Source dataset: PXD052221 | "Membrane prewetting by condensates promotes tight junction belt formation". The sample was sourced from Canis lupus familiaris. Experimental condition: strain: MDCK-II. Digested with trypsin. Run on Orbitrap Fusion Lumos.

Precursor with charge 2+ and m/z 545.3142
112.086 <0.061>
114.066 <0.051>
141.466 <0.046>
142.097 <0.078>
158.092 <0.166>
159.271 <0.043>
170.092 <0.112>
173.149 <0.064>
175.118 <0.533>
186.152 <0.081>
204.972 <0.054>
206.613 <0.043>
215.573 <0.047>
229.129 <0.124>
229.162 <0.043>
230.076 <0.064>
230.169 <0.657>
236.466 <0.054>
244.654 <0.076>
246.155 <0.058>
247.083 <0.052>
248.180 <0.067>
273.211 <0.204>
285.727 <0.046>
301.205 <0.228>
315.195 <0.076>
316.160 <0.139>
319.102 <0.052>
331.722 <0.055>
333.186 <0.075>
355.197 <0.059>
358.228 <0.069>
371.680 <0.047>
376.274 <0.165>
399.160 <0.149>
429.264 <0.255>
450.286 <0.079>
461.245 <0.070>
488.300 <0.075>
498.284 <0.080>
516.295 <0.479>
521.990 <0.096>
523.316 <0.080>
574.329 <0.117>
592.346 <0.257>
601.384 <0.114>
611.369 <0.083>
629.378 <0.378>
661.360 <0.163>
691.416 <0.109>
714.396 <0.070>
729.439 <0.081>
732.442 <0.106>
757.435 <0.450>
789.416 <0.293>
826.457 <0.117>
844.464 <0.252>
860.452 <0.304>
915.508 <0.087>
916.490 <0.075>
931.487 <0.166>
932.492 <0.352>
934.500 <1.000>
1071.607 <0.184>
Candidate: [+229.1629]-AQSLQSAR (prob. 99%)
Modifications: a TMT 6/10/11-plex tag on the N-terminus | Elemental formula: C42[13C]4H81N14[15N]O15 | Error: -0.2 ppm | Intensity explained: 54% | Bonds covered: 7 of 7 | Order not shown by the fragments: none
Explained peaks: 112.086 = imm(R-NH3) | 158.092 = y1-NH3 | 175.118 = y1 | 229.129 = y2-NH3 | 230.169 = intact tag | 246.155 = y2 | 273.211 = a1 | 301.205 = b1 | 316.160 = y3-NH3 | 333.186 = y3 | 429.264 = b2 | 461.245 = y4 | 488.300 = a3 | 498.284 = b3-H2O | 516.295 = b3 | 574.329 = y5 | 601.384 = a4 | 611.369 = b4-H2O | 629.378 = b4 | 661.360 = y6 | 729.439 = a5 | 757.435 = b5 | 789.416 = y7 | 826.457 = b6-H2O | 844.464 = b6 | 915.508 = b7